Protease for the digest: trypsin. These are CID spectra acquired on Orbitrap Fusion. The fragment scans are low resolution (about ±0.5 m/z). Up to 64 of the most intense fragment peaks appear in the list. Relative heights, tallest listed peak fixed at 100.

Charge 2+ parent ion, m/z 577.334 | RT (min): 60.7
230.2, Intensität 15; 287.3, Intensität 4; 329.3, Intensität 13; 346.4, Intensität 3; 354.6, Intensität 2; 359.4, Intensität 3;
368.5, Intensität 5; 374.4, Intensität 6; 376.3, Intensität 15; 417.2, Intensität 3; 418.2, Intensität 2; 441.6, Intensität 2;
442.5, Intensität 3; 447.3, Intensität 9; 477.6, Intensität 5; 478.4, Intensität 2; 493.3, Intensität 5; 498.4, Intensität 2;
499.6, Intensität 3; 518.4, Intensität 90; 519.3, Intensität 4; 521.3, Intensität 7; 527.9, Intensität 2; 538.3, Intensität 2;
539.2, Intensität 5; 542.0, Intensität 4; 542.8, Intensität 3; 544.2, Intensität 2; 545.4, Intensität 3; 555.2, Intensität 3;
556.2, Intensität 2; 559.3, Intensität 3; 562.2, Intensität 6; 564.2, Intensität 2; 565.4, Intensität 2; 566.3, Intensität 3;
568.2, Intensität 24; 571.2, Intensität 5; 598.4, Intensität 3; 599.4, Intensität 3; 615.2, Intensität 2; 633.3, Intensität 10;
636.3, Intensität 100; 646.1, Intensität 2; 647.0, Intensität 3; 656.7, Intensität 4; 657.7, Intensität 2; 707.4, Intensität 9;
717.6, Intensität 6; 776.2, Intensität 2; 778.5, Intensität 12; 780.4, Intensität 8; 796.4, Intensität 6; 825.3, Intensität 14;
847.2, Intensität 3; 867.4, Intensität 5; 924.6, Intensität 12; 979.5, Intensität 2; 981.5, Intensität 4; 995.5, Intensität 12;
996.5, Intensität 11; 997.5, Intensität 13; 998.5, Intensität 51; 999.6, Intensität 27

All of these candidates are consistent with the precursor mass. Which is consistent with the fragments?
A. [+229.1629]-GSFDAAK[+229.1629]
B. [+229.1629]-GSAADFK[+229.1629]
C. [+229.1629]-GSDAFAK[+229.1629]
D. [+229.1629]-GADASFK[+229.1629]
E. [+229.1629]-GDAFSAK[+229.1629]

[+229.1629]-GSFDAAK[+229.1629], labeled A.

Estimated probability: 0.99
Fragment assignments:
m/z 636.3: b4
m/z 518.4: y3
m/z 568.2: precursor-18^2+
m/z 376.3: y1
m/z 778.5: b6
m/z 633.3: y4
m/z 447.3: y2
m/z 707.4: b5
m/z 780.4: y5
m/z 521.3: b3
m/z 867.4: y6
m/z 493.3: a3
m/z 519.3: y3 isotope
m/z 287.3: b1